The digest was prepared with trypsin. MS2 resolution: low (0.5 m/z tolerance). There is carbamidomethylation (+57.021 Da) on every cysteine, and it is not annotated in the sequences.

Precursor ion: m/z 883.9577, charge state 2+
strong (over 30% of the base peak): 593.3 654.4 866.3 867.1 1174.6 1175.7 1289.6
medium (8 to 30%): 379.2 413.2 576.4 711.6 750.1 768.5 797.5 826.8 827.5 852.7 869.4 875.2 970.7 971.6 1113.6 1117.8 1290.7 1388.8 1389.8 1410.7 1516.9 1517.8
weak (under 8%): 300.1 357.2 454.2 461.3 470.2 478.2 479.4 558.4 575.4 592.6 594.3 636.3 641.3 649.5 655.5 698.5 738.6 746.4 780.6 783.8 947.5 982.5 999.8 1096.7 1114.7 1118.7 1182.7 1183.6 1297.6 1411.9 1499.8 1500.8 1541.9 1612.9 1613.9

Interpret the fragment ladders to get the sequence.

The neutral mass is 1765.901 Da for the 2+ precursor at m/z 883.9577.

y series, C-terminal end first, starting from the mass of water plus a proton (19.018):
y? 357.2: +338.2 = unidentified residues
y? 470.2: +113.0 = L/I
y? 654.4: +184.2 = tentatively A + L/I, or P + S, order unknown
y? 768.5: +114.1 = N
y? 869.4: +100.9 = T
y? 970.7: +101.3 = T
y? 1117.8: +147.1 = F
y? 1174.6: +56.8 = G
y? 1289.6: +115.0 = D
y? 1388.8: +99.2 = V
y? 1516.9: +128.1 = K/Q
Difference between MH+ and the last y ion: 250.0 = tentatively H + L/I, or S + Y, order unknown

b series | from N-terminus | start H+ (1.007):
b? 379.2: +378.2 = unidentified residues
b? 478.2: +99.0 = V
b? 593.3: +115.1 = D
b? 797.5: +204.2 = tentatively F + G, or G + M(+15.99), order unknown
b? 999.8: +202.3 = tentatively A + M, or D + S, or T + T, order unknown
b? 1113.6: +113.8 = N
b? 1297.6: +184.0 = tentatively A + L/I, or P + S, order unknown
b? 1410.7: +113.1 = L/I
b? 1541.9: +131.2 = M
b? 1612.9: +71.0 = A
From the last b ion to the whole peptide (MH+ - H2O): 136.0 = unidentified residues

Result: [gap 250.0](K/Q)VDGFTTN[gap 184.0]LMA[gap 136.0], incomplete where a mass is shown. Mass does not tell L from I, so L stands for either.

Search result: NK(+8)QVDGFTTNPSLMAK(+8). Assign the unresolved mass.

NK(+8) weighs 250.152, for the gap of 250.0.
PS weighs 184.085, for the gap of 184.0.
K(+8) weighs 136.109, for the gap of 136.0.
Its calculated mass is 1765.900 Da, and the precursor gives 1765.901.

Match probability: 99%
Matched peaks:
y3 357.2
b3 379.2
b4-NH3 461.3
y4 470.2
b4 478.2
b5-H2O 575.4
b5-NH3 576.4
b5 593.3
b5 13C 594.3
y6 654.4
y6 13C 655.5
y14-H2O^2 750.1
y7 768.5
b7-NH3 780.6
b7 797.5
y15^2 826.8
y8 869.4
precursor-H2O^2 875.2
y9 970.7
y9 13C 971.6
b9-NH3 982.5
b9 999.8
b10-NH3 1096.7
b10 1113.6
b10 13C 1114.7
y10 1117.8
y10 13C 1118.7
y11 1174.6
y11 13C 1175.7
a11 1182.7
y12 1289.6
y12 13C 1290.7
b12 1297.6
y13 1388.8
y13 13C 1389.8
b13 1410.7
b13 13C 1411.9
y14-NH3 1499.8
y14-NH3 13C 1500.8
y14 1516.9
y14 13C 1517.8
b14 1541.9
b15 1612.9
b15 13C 1613.9